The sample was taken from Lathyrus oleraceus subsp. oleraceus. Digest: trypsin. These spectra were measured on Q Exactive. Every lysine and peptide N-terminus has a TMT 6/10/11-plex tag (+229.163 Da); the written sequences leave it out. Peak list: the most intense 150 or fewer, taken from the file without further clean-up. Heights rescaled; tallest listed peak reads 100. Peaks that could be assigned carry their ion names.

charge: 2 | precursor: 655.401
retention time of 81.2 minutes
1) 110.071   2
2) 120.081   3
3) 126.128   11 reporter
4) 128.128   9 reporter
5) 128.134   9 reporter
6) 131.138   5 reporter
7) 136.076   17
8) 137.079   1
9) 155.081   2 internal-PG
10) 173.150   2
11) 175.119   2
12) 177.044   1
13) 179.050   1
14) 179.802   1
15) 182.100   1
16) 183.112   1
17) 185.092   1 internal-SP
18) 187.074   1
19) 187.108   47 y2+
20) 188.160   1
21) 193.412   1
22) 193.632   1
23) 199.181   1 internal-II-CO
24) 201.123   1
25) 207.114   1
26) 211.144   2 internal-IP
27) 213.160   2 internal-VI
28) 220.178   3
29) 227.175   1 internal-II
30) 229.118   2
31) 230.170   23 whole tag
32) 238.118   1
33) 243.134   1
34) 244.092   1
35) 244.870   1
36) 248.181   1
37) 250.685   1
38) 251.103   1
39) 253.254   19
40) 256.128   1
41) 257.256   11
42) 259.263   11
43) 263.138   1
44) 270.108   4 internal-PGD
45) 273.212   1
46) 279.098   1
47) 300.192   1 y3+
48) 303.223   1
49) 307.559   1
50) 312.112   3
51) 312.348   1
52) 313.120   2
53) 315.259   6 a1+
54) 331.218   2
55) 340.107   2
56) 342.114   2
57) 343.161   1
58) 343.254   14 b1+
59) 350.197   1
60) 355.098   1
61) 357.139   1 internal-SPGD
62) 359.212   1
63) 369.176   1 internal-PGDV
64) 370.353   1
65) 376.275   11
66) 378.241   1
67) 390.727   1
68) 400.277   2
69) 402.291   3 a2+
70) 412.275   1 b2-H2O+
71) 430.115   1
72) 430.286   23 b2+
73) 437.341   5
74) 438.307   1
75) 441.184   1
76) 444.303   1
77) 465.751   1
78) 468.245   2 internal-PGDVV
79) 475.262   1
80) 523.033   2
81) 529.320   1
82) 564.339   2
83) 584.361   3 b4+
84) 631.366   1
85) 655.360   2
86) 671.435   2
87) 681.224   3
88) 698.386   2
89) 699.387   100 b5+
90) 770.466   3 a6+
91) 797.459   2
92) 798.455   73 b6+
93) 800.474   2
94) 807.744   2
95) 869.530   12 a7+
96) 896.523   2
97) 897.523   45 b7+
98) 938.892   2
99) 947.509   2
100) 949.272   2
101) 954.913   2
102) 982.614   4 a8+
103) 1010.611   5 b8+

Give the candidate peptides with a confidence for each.
LSPGDVVIIPA
Certainty: high
Also possible: -

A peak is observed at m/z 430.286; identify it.
m/z 430.286 = b2+; the first 2 residues (LS), charge 1+.

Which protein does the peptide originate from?
Convicilin (CVCA, P13915, Pisum sativum), residues 466 to 476; number of other genes with the same peptide: 3.

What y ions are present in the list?
y2 and y3.

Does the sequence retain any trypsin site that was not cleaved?
None present.